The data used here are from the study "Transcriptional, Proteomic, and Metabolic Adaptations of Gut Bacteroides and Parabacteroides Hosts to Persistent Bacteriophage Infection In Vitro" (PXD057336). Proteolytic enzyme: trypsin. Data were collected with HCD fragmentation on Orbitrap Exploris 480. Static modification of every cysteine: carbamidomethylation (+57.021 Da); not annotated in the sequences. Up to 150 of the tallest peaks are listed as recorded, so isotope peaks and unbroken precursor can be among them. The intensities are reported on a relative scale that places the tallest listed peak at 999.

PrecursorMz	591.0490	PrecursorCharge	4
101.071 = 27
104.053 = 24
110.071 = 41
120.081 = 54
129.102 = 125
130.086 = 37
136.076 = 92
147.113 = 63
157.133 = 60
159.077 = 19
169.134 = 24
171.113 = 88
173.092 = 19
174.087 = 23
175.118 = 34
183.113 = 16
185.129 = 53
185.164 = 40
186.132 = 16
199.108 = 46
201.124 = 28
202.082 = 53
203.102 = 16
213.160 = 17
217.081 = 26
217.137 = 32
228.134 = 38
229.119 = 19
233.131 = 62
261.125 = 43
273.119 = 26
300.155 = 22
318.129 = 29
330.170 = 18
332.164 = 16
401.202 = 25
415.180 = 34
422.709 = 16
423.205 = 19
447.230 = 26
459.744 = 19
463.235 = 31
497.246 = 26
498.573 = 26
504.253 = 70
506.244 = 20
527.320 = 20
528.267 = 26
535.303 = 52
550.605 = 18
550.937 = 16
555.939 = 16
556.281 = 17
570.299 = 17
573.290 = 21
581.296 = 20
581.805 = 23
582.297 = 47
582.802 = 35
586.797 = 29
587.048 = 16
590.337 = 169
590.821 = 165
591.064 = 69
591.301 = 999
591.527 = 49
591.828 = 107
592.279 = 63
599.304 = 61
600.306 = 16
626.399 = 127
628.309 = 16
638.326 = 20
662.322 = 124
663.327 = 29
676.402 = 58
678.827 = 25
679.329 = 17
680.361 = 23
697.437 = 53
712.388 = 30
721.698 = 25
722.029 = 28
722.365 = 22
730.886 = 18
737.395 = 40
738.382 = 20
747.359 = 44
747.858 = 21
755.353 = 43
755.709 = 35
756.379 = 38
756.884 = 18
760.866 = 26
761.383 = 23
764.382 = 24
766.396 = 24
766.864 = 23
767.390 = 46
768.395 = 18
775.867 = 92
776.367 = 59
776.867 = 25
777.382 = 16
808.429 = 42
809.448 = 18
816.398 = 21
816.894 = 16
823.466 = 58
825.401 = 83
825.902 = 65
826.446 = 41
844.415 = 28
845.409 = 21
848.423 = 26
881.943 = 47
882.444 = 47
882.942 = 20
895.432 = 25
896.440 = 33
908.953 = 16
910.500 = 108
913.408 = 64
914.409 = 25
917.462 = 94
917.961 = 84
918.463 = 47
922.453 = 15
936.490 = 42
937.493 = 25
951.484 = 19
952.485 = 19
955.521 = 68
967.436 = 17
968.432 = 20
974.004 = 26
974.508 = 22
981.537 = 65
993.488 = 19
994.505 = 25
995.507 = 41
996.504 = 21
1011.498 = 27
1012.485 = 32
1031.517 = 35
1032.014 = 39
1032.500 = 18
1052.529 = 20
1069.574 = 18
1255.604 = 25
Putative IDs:
1. PTTDIAIVGHTDKVGTYEANMK, near certain
Modifications: none; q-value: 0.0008; Observed mass: 2360.167 Da; Residues whose order the peaks leave open: P1-T2, D12-K13, G15-E18, A19-M21
Fragment ions: 129.102 y1-H2O, 917.462 y17 2+, 136.076 immonium Y, 775.867 y14 2+, 171.113 a2, 917.961 y17 2+ isotope, 825.401 y15 2+, 825.902 y15 2+ isotope, 913.408 y8, 147.113 y1, 599.304 b6, 776.367 y14 2+ isotope, 918.463 y17 2+ 2nd isotope, 882.444 y16 2+ isotope, 881.943 y16 2+, 199.108 b2, 747.359 y13 2+, 261.125 y2-NH3, 110.071 immonium H, 1032.014 y19 2+ isotope, 130.086 y1-NH3, 1031.517 y19 2+, 415.180 b4, 1012.485 y9, 463.235 y4, 712.388 b7, 318.129 int(TTD), 586.797 prec-NH3 4+, 722.029 y20 3+ isotope, 974.004 y18 2+, 528.267 b5, 498.573 y13 3+, 776.867 y14 2+ 2nd isotope, 678.827 y12 2+, 914.409 y8 isotope, 1255.604 y11, 401.202 int(TDIA), 721.698 y20 3+, 104.053 immonium M, 766.864 y14-H2O 2+, 974.508 y18 2+ isotope, 722.365 y20 3+ 2nd isotope, 300.155 b3, 747.858 y13 2+ isotope, 816.398 y15-H2O 2+, 581.296 b6-H2O, 882.942 y16 2+ 2nd isotope, 550.605 y15 3+, 679.329 y12 2+ isotope, 600.306 b6 isotope, 587.048 prec-NH3 4+ isotope, 628.309 y11 2+, 550.937 y15 3+ isotope, 816.894 y15-H2O 2+ isotope